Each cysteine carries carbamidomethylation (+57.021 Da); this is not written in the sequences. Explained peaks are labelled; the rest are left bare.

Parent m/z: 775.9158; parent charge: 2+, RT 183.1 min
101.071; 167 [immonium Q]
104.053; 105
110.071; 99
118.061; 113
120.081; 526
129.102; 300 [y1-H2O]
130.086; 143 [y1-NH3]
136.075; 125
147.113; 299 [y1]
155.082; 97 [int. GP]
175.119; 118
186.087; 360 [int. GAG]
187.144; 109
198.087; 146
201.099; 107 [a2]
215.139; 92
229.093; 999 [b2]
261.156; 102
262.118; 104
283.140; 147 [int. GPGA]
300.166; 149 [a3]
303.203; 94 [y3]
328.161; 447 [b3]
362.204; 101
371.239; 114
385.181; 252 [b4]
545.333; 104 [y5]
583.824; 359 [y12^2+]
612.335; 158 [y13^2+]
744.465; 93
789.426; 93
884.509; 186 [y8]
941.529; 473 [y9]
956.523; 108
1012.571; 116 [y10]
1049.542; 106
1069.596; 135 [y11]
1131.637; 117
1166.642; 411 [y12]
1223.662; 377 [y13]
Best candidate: [Carbamyl]-GQVGPGAGPLELEGVK
Estimated confidence: secure
Next best: -
Modified residues: carbamylation on the N-terminus; Error: +4.5 ppm; Backbone bonds with an ion: 10 of 15; Taxon: Homo sapiens; Residues the ladder does not order: G1-Q2, P9-E11, L12-E13, G14-V15

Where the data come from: This sample is of Homo sapiens origin. Experimental condition: material: cell line; strain: KURAMOCHI. The peptides result from digestion with trypsin. Fragmentation mode: HCD.